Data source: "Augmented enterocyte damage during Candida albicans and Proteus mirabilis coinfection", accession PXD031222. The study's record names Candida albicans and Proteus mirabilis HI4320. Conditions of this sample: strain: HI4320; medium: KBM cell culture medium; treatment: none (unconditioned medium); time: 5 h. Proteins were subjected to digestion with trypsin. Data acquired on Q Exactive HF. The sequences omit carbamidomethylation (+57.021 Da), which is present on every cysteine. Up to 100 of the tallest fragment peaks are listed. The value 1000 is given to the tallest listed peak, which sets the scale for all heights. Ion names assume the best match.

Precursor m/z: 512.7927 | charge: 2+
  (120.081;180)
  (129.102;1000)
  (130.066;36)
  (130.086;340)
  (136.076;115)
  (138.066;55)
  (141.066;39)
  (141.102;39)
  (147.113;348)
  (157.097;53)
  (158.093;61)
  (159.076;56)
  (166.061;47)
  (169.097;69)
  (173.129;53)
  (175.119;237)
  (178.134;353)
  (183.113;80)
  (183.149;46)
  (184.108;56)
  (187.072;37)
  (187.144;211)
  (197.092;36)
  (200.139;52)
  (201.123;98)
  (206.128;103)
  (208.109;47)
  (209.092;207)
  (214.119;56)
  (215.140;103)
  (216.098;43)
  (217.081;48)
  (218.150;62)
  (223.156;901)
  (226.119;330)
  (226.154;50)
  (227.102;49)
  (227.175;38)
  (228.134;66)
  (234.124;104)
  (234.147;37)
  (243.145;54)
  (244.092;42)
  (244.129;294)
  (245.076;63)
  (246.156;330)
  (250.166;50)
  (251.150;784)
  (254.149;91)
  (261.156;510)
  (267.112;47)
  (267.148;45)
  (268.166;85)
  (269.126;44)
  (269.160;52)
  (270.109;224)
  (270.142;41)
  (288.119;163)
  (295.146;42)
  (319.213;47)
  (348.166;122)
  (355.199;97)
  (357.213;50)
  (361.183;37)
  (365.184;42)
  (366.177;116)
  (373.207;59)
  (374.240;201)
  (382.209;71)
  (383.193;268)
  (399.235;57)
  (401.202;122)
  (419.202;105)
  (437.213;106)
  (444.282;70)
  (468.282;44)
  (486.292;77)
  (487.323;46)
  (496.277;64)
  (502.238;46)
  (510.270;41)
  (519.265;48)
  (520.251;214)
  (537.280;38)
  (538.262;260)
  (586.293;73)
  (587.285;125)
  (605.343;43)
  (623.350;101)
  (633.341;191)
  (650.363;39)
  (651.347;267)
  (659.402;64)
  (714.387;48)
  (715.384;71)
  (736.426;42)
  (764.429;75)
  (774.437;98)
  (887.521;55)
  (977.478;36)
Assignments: 147.113 [y1] | 261.156 [y2] | 374.240 [y3] | 659.402 [y6] | 774.437 [y7] | 251.150 [b2] | 366.177 [b3] | 437.213 [b4] | 651.347 [b6] | 764.429 [b7] | 129.102 [y1-H2O] | 130.086 [y1-NH3] | 243.145 [y2-H2O] | 244.129 [y2-NH3] | 357.213 [y3-NH3] | 348.166 [b3-H2O] | 419.202 [b4-H2O] | 633.341 [b6-H2O] | 223.156 [a2] | 623.350 [a6] | 401.202 [internal DALT]
Matches:
1) IHDALTLNK (65%)
2) IHDALLTNK (5%)
Two adjacent residues could be the other way round.